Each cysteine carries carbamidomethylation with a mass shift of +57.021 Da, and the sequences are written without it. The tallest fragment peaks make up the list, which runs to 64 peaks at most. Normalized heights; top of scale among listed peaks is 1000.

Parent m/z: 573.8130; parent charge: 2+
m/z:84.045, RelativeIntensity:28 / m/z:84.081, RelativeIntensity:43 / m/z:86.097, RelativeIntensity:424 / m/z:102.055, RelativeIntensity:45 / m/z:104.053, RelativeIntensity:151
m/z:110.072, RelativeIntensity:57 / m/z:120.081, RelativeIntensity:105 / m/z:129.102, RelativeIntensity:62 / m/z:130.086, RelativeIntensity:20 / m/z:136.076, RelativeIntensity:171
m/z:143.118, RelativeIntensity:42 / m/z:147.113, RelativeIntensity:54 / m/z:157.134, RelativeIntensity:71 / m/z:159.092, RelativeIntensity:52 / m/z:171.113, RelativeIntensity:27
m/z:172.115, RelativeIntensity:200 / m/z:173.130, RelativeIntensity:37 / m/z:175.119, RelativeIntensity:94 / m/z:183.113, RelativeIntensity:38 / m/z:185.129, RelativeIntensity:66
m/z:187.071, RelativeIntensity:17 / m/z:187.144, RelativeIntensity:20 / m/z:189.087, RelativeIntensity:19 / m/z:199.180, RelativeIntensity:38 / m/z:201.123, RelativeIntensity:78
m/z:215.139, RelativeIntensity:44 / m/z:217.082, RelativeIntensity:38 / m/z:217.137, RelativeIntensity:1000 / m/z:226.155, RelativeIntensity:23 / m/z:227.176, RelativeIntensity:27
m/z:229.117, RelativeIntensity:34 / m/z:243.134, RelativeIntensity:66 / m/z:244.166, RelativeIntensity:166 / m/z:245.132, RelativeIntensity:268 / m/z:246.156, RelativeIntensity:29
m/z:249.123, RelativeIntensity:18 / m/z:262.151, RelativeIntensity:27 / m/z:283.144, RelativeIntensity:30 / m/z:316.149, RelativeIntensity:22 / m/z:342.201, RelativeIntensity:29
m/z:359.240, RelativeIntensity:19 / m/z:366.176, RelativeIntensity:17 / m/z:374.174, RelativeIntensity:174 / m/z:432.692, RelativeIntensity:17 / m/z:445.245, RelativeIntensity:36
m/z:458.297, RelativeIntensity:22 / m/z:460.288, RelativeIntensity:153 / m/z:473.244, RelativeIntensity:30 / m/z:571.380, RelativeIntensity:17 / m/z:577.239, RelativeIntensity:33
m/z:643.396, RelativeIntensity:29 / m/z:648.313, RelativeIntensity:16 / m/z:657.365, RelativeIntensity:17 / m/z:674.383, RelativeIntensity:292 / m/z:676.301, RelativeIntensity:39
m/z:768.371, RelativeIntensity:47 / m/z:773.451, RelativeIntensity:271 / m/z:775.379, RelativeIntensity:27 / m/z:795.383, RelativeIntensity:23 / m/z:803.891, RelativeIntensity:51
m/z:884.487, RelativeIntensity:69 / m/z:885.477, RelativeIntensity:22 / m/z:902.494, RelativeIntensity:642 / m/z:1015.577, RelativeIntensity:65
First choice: MIEVVDTLAR
Est. probability: 0.99
Error: +0.0 ppm | Intensity explained: 72% | Bonds covered: 8 of 9 | Measured neutral mass: 1145.611 Da
Interpreted peaks: 84.045 -> E-H2O immonium; 86.097 -> L/I immonium; 102.055 -> E immonium; 104.053 -> M immonium; 157.134 -> int. LA-CO; 175.119 -> y1; 185.129 -> int. LA; 187.144 -> int. TL-CO; 189.087 -> int. DT-CO; 201.123 -> int. EV-CO; 215.139 -> int. TL; 217.082 -> int. DT; 217.137 -> a2; 229.117 -> int. EV; 243.134 -> int. IE; 245.132 -> b2; 246.156 -> y2; 316.149 -> int. VDT; 342.201 -> int. IEV; 359.240 -> y3; 374.174 -> b3; 445.245 -> a4; 460.288 -> y4; 473.244 -> b4; 674.383 -> y6; 773.451 -> y7; 884.487 -> y8-H2O; 902.494 -> y8; 1015.577 -> y9
Another precursor seems to contribute: YFEHVVTSGEITIPK (3+), giving 147.113 -> y1; 244.166 -> y2; 458.297 -> y4; 571.380 -> y5; 577.239 -> b4; 775.379 -> b6

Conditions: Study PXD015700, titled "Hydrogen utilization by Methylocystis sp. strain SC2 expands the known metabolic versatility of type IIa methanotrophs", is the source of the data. Derived from Methylocystis hydrogenophila. Conditions of this sample: strain: SC2; material: cells. Cleaved with trypsin. The instrument was Q Exactive.